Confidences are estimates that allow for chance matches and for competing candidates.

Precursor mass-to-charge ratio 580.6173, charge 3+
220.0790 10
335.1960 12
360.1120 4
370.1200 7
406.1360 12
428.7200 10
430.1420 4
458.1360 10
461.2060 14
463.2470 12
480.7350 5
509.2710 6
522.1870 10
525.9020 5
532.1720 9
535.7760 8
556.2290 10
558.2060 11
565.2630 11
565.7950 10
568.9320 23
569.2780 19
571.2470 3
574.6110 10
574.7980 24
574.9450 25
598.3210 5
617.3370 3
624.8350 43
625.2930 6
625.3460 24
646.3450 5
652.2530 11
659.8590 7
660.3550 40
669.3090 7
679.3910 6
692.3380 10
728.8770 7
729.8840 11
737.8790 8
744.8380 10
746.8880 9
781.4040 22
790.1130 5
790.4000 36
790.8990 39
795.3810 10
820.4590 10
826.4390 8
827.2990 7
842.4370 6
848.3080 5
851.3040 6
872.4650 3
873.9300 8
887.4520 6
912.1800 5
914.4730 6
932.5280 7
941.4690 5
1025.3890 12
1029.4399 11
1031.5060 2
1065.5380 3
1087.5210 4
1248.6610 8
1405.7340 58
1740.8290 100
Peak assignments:
y3	335.1960
y9	932.5280
y11++	574.7980
y13++	659.8590
y14	1405.7340
y15++	746.8880
y16++	790.4000
y11-H2O++	565.7950
y15-H2O++	737.8790
y16-H2O++	781.4040
b15-H2O++	744.8380
a2	220.0790
prec-H2O+++	574.6110
prec-NH3+++	574.9450
y16++ isotope	790.8990
Candidates, best first:
#1 C[Carbamidomethyl]SSSAVTDGVRVDATSK (probable, 90%)
Molecular formula: C68H118N22O29S | Calculated mass: 1738.8156 Da | Source protein: Uncharacterized protein (CHLRE_09g387134v5, A8J116) | Protein positions: 122-138 | Species: Chlamydomonas reinhardtii | Neutral mass: 1738.830 Da | Order taken from the database: A5-V6, T7-D8, G9-A14, T15-K17

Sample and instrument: The sample comes from Chlamydomonas reinhardtii. Sample conditions: material: purified mitochondria; extract: immunoprecipitation eluate. The enzyme used for digestion was trypsin. Spectra from Q Exactive.